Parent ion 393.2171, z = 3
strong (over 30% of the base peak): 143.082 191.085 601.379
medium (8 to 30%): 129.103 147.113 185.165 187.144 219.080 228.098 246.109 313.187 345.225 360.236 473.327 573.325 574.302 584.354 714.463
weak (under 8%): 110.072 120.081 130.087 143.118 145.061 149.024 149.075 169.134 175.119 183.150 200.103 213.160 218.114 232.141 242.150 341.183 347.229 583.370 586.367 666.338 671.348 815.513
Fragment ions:
y1 147.11
y3 360.24
y5 601.38
y6 714.46
y7 815.51
b2 219.08
y1-H2O 129.10
y1-NH3 130.09
y5-NH3 584.35
a2 191.09
int(SG) 145.06
int(SGT-H2O) 228.10
int(IQ) 242.15
int(SGT) 246.11
Putative peptide: SMSGTIQLGRK, high
Modified residues: none
Chemical formula: C48H88N16O16S
Monoisotopic mass: 1176.6285 Da
Precursor mass error: +0.8 ppm
From protein: Vesicle transport protein SEC20 (BNIP1, Q12981)
Residues the ladder does not order: S1-M2, S3-G4, Q7-L8, G9-R10

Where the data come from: The biological source of the sample is Homo sapiens. Recorded for this sample: strain: HEK293T; material: cells; method: Q Exactive, data-dependent MS/MS. Protein digestion was performed with trypsin. The experiment used HCD for fragmentation.